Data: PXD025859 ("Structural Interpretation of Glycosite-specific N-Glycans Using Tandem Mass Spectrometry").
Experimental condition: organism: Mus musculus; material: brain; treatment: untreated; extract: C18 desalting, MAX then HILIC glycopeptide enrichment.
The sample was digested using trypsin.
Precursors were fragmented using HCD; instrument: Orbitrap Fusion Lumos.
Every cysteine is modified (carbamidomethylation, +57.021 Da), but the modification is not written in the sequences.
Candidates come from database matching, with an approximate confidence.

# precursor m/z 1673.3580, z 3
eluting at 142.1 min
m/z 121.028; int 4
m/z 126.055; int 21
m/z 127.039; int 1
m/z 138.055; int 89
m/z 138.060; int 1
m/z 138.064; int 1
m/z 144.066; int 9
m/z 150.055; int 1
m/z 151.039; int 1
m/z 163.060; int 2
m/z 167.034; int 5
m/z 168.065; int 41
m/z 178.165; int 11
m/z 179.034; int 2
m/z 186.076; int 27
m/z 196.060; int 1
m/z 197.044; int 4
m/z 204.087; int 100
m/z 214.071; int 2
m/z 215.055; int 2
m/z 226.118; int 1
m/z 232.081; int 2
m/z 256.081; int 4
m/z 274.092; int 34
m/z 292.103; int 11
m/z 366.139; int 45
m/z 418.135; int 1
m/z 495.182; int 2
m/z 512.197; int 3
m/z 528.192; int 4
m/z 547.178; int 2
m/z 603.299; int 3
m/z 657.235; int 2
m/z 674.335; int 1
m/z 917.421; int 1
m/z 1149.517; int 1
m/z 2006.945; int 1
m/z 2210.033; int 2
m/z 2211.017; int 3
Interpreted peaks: y5 at 603.299; y6 +A at 674.335; y8 +NE at 917.421; y10 +TM at 1149.517; ox HexNAc fragment at 138.055; ox HexNAc fragment at 144.066; ox HexNAc-2H2O at 168.065; ox HexNAc-H2O at 186.076; ox HexNAc at 204.087; ox HexHexNAc at 366.139; ox HexHexNAcFuc at 512.197; ox Hex2HexNAc at 528.192; Y0 at 2006.945; Y1 at 2210.033
Putative peptide: AVISMLNETMNEAPEETK, glycosylated (about 3010 Da of glycan, composition uncertain), taking the precursor as the M+1 isotope peak - 0.90
Measured neutral mass: 5017.052 Da